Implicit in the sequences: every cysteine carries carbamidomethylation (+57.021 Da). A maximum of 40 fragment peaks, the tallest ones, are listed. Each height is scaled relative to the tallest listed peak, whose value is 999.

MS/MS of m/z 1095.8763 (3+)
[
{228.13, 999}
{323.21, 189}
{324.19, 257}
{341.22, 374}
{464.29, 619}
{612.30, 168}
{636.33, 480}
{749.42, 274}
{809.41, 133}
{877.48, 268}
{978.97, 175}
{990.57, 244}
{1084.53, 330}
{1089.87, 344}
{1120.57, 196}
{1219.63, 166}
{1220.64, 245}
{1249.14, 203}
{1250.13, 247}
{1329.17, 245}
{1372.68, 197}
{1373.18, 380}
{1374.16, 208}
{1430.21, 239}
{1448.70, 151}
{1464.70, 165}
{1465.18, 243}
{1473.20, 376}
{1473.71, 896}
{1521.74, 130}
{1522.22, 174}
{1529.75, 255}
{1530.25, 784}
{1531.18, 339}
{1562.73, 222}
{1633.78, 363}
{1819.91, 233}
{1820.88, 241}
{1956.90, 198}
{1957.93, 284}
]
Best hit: QVISNSCGTVALVHSVANNDNDIQLGDGFLK, probability 99%
Molecular formula: C139H225N41O49S
Calculated monoisotopic mass: 3284.6096 Da
Mass error: -0.8 ppm
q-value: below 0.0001
Organism: Nezara viridula
Matched peaks: b2+ at 228.13, b3-H2O+ at 323.21, b3-NH3+ at 324.19, b3+ at 341.22, y4+ at 464.29, b6-NH3+ at 612.30, y6+ at 636.33, y7+ at 749.42, y8+ at 877.48, y18++ at 978.97, y9+ at 990.57, precursor-H2O+++ at 1089.87, y21++ at 1120.57, y11+ at 1219.63, y23++ at 1220.64, y24++ at 1249.14, y25++ at 1329.17, y26++ at 1372.68, y26++ iso1 at 1373.18, y13+ at 1448.70, y28-NH3++ at 1464.70, y28++ at 1473.20, y28++ iso1 at 1473.71, y29++ at 1529.75, y29++ iso1 at 1530.25, y14+ at 1562.73, y15+ at 1633.78, b18-NH3+ at 1820.88

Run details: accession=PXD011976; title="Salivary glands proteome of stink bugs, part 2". Biological source: Nezara viridula. The sample: material: salivary glands; sex and stage: mature female; extract: soluble protein extract, trypsin digest. The enzyme used for digestion was trypsin. Acquisition was done on Q Exactive Plus.